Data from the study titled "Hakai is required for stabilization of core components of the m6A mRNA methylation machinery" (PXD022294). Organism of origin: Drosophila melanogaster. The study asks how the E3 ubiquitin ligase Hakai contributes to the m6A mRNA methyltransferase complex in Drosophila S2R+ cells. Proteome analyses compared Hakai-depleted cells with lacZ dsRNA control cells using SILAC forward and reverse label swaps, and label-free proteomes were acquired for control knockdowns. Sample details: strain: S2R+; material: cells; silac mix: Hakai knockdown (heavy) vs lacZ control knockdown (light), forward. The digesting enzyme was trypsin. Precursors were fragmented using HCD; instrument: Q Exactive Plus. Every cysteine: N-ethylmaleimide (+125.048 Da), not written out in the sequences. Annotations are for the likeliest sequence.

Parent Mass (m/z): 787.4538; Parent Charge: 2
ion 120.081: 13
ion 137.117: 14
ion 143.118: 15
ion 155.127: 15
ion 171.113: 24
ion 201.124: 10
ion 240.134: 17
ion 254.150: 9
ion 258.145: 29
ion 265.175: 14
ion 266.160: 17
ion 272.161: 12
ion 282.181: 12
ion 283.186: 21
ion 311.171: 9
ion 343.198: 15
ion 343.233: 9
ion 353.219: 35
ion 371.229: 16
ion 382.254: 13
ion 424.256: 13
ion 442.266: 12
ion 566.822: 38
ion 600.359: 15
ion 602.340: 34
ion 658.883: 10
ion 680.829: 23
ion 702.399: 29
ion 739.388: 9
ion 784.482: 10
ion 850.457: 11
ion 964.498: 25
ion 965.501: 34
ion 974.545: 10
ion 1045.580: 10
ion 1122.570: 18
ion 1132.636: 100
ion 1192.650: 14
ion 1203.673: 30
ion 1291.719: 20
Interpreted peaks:
mz,ion
120.081,imm. F
137.117,y(1)-H2O
143.118,a(2)
155.127,y(1)
171.113,b(2)
201.124,internal SI
240.134,b(3)-H2O
254.150,internal SIA-H2O
258.145,b(3)
265.175,y(2)-H2O
266.160,y(2)-NH3
272.161,internal SIA
282.181,internal IAP
283.186,y(2)
343.233,a(4)
353.219,b(4)-H2O
371.229,b(4)
382.254,y(3)
424.256,b(5)-H2O
442.266,b(5)
566.822,y(10)²⁺
600.359,y(5)
602.340,y(11)²⁺
658.883,y(12)²⁺
702.399,y(13)²⁺
784.482,y(7)
974.545,b(10)
1045.580,b(11)
1132.636,y(10)
1192.650,b(12)
1203.673,y(11)
1291.719,b(13)
Best hit: AVSIAPNHAIAFVQK[Label:13C(6)15N(2)]
P(correct): 0.99
Modifications: a heavy SILAC label on K15 | Molecular formula: C66[13C]6H116N18[15N]2O19 | Calculated monoisotopic mass: 1572.8868 Da | Intensity explained: 82% | Cleavages seen: 10 of 14 | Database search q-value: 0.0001 | Source protein: RE66761p (Tom70, Q8MT29) | Organism: Drosophila melanogaster | Precursor neutral mass: 1572.893 Da